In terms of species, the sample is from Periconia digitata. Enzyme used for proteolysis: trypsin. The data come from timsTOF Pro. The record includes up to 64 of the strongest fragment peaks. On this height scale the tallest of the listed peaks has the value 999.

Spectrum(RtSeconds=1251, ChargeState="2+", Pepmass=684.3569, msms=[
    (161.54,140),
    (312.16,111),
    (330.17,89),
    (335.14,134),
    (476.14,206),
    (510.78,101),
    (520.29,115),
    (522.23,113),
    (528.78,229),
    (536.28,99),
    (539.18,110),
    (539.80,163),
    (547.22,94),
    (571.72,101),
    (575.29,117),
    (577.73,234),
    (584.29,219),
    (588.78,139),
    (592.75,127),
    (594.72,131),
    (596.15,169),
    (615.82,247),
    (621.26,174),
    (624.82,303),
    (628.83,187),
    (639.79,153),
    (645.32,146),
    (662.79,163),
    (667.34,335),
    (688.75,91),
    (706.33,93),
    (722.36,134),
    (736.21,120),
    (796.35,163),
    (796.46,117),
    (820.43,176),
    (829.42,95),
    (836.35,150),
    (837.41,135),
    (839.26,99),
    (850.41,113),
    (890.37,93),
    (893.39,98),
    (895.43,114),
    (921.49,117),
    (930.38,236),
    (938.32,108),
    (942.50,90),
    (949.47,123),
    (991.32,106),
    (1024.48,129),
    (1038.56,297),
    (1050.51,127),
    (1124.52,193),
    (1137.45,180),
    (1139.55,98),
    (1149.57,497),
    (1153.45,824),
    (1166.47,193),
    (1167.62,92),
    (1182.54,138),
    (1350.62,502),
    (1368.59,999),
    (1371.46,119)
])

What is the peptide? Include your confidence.
LSEPASHIGGTVVT
Match probability: 99%

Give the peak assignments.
{"y_11": 1038.56, "y_12 +E": 1167.62, "y_12(2+)": 584.29, "b_3 +LSE": 330.17, "b_7": 722.36, "b_10 +IGG": 949.47, "b_11 +T": 1050.51, "b_12 +V": 1149.57, "b_13(2+) +V": 624.82, "y_11-H2O(2+)": 510.78, "b_3-H2O": 312.16, "b_13-H2O(2+)": 615.82}

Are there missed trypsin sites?
Zero.

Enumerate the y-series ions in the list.
y11 and y12.